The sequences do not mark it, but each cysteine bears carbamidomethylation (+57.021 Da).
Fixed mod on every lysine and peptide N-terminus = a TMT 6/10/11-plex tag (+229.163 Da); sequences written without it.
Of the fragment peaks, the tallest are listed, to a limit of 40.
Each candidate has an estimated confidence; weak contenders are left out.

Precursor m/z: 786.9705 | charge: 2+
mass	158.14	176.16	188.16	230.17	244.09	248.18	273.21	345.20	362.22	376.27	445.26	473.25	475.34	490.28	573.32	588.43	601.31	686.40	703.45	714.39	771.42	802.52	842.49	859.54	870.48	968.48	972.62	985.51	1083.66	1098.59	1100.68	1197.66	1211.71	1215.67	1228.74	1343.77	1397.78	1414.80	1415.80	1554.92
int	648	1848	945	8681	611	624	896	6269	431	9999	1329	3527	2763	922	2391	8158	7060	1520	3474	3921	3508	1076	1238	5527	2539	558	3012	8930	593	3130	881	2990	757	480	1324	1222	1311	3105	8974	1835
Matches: {"DQQLGVDLVK": "99%"}
Formula: C64[13C]8H123N15[15N]2O21
Calculated monoisotopic mass: 1571.9289 Da
Precursor mass error: -1.5 ppm
Cleavages seen: 9 of 9
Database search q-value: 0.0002
Taxon: Nematostella vectensis
Stretches of unproven order: none
Annotation: 376.27 y1, 985.51 b7, 230.17 cleaved tag, 588.43 y3, 601.31 b3, 345.20 b1, 859.54 y6, 714.39 b4, 473.25 b2, 771.42 b5, 703.45 y4, 1098.59 b8, 972.62 y7, 1197.66 b9, 475.34 y2, 870.48 b6, 573.32 a3, 686.40 a4, 445.26 a2, 1228.74 y9, 842.49 a6, 802.52 y5, 1100.68 y8, 1211.71 y9-NH3, 1083.66 y8-NH3, 968.48 b7-NH3

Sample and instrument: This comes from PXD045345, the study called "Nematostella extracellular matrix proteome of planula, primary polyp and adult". Material from Nematostella vectensis was analysed. Sample details: material: decellularized mesoglea (extracellular matrix). The peptides come from proteins digested with trypsin. For these measurements the instrument was Q Exactive.